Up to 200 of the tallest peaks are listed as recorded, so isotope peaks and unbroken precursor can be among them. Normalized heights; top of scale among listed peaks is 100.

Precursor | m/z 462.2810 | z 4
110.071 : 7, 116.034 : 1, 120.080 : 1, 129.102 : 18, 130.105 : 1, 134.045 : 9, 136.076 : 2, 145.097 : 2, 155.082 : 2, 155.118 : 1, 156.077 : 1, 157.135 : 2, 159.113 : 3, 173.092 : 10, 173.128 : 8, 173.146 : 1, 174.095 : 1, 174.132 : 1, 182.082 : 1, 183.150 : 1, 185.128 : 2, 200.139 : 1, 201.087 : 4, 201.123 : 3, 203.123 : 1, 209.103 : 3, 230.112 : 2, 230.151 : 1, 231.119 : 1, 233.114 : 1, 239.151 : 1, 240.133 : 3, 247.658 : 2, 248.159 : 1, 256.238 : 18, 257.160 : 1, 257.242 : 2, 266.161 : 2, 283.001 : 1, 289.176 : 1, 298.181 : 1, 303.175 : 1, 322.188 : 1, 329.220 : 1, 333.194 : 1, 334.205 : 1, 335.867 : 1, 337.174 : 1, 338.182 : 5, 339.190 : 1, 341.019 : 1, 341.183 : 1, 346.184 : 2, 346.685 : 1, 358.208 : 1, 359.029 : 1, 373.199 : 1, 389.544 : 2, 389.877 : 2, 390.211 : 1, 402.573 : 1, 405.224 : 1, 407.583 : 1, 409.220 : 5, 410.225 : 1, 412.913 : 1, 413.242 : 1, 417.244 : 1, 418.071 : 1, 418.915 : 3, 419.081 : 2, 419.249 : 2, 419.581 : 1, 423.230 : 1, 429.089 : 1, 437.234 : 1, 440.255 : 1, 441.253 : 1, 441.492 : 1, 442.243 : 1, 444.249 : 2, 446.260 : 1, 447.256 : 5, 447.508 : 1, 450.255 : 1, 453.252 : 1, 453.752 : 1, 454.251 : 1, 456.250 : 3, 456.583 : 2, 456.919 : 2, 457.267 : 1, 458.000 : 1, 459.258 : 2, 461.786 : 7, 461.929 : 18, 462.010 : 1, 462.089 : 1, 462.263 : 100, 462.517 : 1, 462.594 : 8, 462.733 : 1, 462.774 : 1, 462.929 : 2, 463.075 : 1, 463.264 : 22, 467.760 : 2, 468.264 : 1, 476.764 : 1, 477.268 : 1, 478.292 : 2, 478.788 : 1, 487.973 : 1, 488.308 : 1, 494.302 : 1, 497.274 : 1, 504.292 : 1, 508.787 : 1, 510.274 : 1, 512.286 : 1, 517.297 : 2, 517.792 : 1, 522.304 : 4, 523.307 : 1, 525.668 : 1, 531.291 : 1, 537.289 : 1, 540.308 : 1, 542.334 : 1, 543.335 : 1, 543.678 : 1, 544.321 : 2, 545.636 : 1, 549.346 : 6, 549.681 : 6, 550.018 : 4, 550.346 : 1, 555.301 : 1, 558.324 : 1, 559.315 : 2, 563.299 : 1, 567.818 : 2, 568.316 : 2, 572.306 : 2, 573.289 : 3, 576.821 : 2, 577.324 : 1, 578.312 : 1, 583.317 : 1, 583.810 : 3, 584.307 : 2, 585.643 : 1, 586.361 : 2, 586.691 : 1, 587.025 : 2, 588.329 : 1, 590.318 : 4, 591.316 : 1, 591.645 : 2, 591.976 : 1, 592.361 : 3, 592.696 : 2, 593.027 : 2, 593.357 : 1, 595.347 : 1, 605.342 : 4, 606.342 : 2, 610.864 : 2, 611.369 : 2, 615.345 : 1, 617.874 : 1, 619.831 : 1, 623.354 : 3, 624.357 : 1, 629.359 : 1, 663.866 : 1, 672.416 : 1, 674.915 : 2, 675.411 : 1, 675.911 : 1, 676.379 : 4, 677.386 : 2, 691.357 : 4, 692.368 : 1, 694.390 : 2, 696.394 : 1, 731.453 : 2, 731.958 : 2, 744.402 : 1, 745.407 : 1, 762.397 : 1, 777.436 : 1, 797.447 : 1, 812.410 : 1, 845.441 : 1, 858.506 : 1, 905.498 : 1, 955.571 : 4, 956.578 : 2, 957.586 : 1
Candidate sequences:
- AEALIKHKPSVKGRAQL	99%
Chemical formula: C82H144N26O22
Calculated mass: 1845.0949 Da
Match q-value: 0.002
Protein match: T-complex protein 1 subunit zeta (CCT6A, P40227)
Position in protein: 419-435
Measured neutral mass: 1845.095 Da
Ion assignments: 173.092 (a2), 110.071 (immonium H), 549.681 (y15^3 M+1), 549.346 (y15^3), 201.087 (b2), 955.571 (y9), 550.018 (y15^3 M+2), 592.361 (y16^3), 610.864 (y11^2), 592.696 (y16^3 M+1), 478.292 (y9^2), 611.369 (y11^2 M+1), 544.321 (y5), 731.453 (y13^2), 731.958 (y13^2 M+1), 956.578 (y9 M+1), 674.915 (y12^2), 593.027 (y16^3 M+2), 675.411 (y12^2 M+1), 525.668 (y14^3), 672.416 (y6), 487.973 (y13^3), 488.308 (y13^3 M+1), 174.095 (a2 M+1), 593.357 (y16^3 M+3), 675.911 (y12^2 M+2), 407.583 (y11^3), 957.586 (y9 M+2), 542.334 (y10^2)

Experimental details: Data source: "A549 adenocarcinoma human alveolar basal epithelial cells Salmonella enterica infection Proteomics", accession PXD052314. Species in the dataset: Escherichia coli and Homo sapiens. Recorded for this sample: strain: A549; material: cells. The peptides were measured without protease digestion. Instrument: Orbitrap Exploris 480, HCD.